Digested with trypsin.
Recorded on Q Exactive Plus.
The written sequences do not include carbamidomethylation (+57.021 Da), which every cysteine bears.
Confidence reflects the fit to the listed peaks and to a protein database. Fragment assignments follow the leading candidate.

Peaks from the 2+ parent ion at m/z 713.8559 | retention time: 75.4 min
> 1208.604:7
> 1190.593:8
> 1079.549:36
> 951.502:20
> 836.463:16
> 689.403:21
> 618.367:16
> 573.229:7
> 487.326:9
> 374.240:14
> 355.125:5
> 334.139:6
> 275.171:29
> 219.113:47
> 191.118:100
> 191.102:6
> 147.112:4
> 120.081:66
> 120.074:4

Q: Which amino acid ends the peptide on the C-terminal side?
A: Lysine (K).

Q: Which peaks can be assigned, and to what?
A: y1 = 147.112, y3 = 275.171, y4 = 374.240, y5 = 487.326, y6 = 618.367, y7 = 689.403, y8 = 836.463, y9 = 951.502, y11 = 1079.549, y12 = 1208.604, b2 = 219.113, y12-H2O = 1190.593, b6-H2O = 573.229, a2 = 191.118, int FEG = 334.139, imm(F) = 120.081

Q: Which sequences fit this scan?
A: AFEGADFAMLVGAK (very strong)